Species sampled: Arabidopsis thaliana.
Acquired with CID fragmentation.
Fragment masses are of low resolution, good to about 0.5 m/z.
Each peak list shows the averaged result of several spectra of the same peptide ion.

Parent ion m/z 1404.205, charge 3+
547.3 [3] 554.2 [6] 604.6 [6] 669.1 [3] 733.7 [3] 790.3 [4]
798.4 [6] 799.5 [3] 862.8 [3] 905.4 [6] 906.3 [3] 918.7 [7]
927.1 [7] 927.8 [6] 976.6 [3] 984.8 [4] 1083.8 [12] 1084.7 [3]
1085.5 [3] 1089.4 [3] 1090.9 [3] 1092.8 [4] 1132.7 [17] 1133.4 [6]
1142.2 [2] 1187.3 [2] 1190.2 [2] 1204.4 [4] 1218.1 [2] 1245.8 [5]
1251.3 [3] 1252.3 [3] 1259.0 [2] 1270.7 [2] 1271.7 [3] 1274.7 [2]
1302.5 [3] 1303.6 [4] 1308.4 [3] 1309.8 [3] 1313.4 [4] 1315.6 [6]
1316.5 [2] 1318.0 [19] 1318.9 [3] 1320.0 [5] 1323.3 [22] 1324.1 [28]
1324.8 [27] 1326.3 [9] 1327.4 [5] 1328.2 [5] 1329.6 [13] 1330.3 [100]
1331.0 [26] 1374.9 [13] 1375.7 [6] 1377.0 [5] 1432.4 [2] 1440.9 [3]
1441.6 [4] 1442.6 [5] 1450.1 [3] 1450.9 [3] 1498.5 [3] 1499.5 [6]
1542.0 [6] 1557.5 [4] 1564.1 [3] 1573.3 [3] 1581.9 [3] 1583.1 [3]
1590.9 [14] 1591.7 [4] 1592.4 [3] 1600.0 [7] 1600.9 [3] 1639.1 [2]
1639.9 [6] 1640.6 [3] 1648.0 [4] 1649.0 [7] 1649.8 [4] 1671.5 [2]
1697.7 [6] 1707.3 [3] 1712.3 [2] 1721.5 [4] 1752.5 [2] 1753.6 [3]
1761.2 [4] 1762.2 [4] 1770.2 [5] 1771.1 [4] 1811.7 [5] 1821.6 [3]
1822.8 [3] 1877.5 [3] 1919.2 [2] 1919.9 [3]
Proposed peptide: [Dimethyl]-GMDVDEDDSDDDEEEDS[Phospho]EDEEEEET[Phospho]PK[Dimethyl]K[Dimethyl]PEPINK[Dimethyl]
Match confidence: very low
Runners-up: [Dimethyl]-GMDVDEDDS[Phospho]DDDEEEDSEDEEEEET[Phospho]PK[Dimethyl]K[Dimethyl]PEPINK[Dimethyl], very low
Too few site-determining ions to place the modification firmly.
Annotation, assuming the first: 1315.6 -> y10, 790.3 -> b7, 905.4 -> b8, 1324.1 -> y21-H3PO4²⁺, 1326.3 -> y32-H2O³⁺, 1204.4 -> b11-H2O, 1821.6 -> b16-H2O, 1374.9 -> b23-H2O²⁺, 906.3 -> b8 iso1, 1316.5 -> y10 iso1